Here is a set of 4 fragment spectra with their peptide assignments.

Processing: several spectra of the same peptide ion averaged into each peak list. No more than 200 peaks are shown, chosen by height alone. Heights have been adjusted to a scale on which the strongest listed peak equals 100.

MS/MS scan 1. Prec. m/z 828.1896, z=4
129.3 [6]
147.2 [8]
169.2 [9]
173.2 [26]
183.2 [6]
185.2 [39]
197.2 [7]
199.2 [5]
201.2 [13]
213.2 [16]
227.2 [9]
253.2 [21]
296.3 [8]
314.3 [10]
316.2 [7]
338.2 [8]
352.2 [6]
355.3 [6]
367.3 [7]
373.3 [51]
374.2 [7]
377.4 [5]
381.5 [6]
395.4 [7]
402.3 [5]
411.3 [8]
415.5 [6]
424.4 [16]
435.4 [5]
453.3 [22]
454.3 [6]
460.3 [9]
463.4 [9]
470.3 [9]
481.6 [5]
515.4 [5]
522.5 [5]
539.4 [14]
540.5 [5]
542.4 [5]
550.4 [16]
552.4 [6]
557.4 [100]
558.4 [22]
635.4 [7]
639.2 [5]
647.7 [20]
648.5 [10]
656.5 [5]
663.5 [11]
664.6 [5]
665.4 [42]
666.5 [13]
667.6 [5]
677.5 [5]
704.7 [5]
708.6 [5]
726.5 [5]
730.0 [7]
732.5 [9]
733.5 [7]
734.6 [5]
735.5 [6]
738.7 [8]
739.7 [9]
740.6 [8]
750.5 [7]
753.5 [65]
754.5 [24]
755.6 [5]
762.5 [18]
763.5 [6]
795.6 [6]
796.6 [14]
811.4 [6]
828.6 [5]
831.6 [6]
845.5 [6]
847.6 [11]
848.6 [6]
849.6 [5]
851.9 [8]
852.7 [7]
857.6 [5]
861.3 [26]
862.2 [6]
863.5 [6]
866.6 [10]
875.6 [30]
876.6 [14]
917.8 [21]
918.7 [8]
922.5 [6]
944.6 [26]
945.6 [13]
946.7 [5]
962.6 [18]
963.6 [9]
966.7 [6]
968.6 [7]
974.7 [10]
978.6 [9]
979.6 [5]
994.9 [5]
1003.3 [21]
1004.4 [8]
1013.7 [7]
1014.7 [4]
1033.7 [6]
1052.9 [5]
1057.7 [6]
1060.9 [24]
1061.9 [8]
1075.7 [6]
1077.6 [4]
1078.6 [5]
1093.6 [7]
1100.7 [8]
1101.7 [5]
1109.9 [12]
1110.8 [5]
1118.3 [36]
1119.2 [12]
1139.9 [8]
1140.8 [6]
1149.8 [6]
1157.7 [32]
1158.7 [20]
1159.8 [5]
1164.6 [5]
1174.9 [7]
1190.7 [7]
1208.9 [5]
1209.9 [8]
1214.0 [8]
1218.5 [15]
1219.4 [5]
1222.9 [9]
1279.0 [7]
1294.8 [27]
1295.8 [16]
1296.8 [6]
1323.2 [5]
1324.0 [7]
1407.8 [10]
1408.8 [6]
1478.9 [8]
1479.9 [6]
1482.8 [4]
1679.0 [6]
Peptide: LVTVHDPISLDDGNLELALHGSFLPVPSPEK
Reliability: near certain, 99%
Formula: C150H237N37O47; Calculated monoisotopic mass: 3308.7293 Da
Assignments: 147.2 [y1]; 185.2 [a2]; 213.2 [b2]; 296.3 [b3-H2O]; 314.3 [b3]; 355.3 [y3-H2O]; 373.3 [y3]; 374.2 [y3 iso1]; 395.4 [b4-H2O]; 460.3 [y4]; 539.4 [y5-H2O]; 540.5 [y5-H2O iso1]; 550.4 [b5]; 557.4 [y5]; 558.4 [y5 iso1]; 656.5 [y6]; 665.4 [b6]; 666.5 [b6 iso1]; 735.5 [y7-H2O]; 753.5 [y7]; 754.5 [y7 iso1]; 762.5 [b7]; 763.5 [b7 iso1]; 795.6 [b15^2]; 796.6 [y15^2]; 847.6 [a8]; 857.6 [b8-H2O]; 861.3 [y16^2]; 866.6 [y8]; 875.6 [b8]; 876.6 [b8 iso1]; 917.8 [y17^2]; 944.6 [b9-H2O]; 945.6 [b9-H2O iso1]; 962.6 [b9]; 963.6 [b9 iso1]; 974.7 [y18^2]; 1003.3 [y19^2]; 1013.7 [y9]; 1014.7 [y9 iso1]; 1057.7 [b10-H2O]; 1060.9 [y20^2]; 1075.7 [b10]; 1100.7 [y10]; 1101.7 [y10 iso1]; 1118.3 [y21^2]; 1157.7 [y11]; 1158.7 [y11 iso1]; 1174.9 [y22^2]; 1190.7 [b11]; 1218.5 [y23^2]; 1222.9 [b23^2]; 1294.8 [y12]; 1295.8 [y12 iso1]; 1407.8 [y13]; 1408.8 [y13 iso1]; 1478.9 [y14]; 1479.9 [y14 iso1]

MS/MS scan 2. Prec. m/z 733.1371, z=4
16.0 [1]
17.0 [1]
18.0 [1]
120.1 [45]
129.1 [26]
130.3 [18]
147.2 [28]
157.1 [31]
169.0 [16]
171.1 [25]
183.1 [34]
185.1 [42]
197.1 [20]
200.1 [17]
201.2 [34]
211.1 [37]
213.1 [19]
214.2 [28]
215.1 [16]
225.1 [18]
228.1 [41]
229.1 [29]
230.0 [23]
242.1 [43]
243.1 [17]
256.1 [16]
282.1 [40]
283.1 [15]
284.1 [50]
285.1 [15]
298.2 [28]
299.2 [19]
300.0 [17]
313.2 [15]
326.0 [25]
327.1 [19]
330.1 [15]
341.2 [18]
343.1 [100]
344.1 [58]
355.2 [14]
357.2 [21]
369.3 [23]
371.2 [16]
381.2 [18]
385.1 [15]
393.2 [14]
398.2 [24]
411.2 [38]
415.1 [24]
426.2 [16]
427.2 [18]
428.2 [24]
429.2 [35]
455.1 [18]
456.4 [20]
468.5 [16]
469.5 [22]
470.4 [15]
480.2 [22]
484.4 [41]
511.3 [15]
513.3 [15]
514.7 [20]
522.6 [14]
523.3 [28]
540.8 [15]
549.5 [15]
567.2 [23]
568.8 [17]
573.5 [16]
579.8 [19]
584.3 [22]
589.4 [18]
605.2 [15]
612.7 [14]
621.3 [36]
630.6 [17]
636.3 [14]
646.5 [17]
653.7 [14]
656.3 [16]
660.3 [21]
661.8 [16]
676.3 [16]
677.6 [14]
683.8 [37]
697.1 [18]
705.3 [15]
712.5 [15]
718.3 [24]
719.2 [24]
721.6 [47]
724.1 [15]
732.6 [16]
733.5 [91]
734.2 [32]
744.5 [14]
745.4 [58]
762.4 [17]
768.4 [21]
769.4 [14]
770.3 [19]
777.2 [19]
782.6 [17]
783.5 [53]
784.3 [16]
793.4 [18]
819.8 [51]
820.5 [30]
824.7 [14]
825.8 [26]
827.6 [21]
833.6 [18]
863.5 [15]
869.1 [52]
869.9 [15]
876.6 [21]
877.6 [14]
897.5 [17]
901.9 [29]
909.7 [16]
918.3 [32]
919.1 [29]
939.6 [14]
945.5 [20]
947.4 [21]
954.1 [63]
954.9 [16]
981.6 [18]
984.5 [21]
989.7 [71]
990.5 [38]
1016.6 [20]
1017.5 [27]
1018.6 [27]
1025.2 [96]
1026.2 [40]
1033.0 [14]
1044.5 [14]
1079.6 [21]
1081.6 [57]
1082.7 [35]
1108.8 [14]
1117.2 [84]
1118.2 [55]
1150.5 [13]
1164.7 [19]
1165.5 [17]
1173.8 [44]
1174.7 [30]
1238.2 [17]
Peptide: LNDLQLALAAAVAEKEEASEEIHSLHK
Reliability: near certain, 99%
Formula: C127H209N35O44; Calculated monoisotopic mass: 2928.5193 Da
Assignments: 147.2 [y1]; 200.1 [a2]; 228.1 [b2]; 284.1 [y2]; 343.1 [b3]; 456.4 [b4]; 484.4 [y4]; 584.3 [b5]; 621.3 [y5]; 683.8 [y19^3]; 721.6 [y20^3]; 745.4 [y21^3]; 768.4 [b7]; 769.4 [b7 iso1]; 833.6 [y14^2]; 863.5 [y7]; 869.1 [y15^2]; 918.3 [y16^2]; 954.1 [y17^2]; 989.7 [y18^2]; 1025.2 [y19^2]; 1079.6 [y9]; 1081.6 [y20^2]; 1117.2 [y21^2]; 1150.5 [y10]; 1173.8 [y22^2]

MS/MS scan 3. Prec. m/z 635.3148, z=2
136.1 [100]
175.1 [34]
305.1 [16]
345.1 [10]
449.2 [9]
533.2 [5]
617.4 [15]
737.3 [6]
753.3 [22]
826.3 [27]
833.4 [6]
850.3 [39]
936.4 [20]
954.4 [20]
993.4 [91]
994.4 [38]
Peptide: LYGSPPHVDER
Reliability: very likely, 90%
Formula: C56H84N16O18; Calculated monoisotopic mass: 1268.6149 Da
Assignments: 136.1 [imm. Y]; 175.1 [y1]; 833.4 [b8-H2O]; 936.4 [y8]; 993.4 [y9]; 994.4 [y9 iso1]

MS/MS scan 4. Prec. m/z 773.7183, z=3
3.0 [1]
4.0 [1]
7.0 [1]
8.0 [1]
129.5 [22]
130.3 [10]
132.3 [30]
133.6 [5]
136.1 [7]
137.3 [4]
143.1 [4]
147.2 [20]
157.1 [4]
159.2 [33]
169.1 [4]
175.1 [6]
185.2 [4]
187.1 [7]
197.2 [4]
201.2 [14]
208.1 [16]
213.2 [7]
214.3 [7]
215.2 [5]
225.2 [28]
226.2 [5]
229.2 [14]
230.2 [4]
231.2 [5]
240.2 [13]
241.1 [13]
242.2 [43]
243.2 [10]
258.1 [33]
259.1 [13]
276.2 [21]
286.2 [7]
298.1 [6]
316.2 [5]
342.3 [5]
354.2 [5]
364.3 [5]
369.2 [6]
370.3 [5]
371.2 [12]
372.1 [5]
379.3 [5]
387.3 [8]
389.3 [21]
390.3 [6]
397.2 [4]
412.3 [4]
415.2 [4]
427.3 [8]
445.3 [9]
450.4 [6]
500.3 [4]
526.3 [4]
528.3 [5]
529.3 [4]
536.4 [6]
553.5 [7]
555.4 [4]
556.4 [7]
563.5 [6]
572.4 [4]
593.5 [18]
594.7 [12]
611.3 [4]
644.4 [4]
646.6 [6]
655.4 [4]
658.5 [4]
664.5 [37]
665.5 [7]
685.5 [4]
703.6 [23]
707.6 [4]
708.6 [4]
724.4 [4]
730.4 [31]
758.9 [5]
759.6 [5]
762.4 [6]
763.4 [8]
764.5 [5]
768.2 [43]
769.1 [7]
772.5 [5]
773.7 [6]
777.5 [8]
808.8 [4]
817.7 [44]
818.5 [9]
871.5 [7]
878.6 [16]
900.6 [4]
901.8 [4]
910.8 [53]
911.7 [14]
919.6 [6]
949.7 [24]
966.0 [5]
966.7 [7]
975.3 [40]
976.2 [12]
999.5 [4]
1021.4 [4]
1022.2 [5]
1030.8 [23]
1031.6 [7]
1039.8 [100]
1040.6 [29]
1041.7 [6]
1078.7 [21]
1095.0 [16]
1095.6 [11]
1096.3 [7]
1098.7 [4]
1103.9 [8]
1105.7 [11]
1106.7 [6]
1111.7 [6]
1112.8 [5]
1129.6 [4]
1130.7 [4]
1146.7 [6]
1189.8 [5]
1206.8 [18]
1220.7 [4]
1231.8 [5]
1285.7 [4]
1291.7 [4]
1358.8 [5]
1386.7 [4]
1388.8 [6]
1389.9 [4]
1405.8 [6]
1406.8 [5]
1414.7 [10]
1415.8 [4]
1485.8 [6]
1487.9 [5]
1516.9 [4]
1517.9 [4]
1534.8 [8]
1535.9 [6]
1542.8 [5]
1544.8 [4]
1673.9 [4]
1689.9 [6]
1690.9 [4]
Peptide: LQEEWVENADRWVAGFLEK
Reliability: near certain, 99%
Formula: C106H155N27O32; Calculated monoisotopic mass: 2318.1331 Da
Assignments: 147.2 [y1]; 159.2 [imm. W]; 214.3 [a2]; 225.2 [b2-NH3]; 242.2 [b2]; 276.2 [y2]; 354.2 [b3-NH3]; 371.2 [b3]; 389.3 [y3]; 390.3 [y3 iso1]; 500.3 [b4]; 536.4 [y4]; 553.5 [y9^2]; 593.5 [y5]; 664.5 [y6]; 665.5 [y6 iso1]; 703.6 [y12^2]; 763.4 [y7]; 764.5 [y7 iso1]; 817.7 [y14^2]; 910.8 [y15^2]; 949.7 [y8]; 975.3 [y16^2]; 1039.8 [y17^2]; 1103.9 [y18^2]; 1105.7 [y9]; 1106.7 [y9 iso1]; 1220.7 [y10]; 1291.7 [y11]; 1405.8 [y12]; 1406.8 [y12 iso1]; 1534.8 [y13]; 1535.9 [y13 iso1]

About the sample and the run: Sampled organism(s): Zea mays. Fragmentation type: HCD. MS2 resolution: low (0.5 m/z tolerance).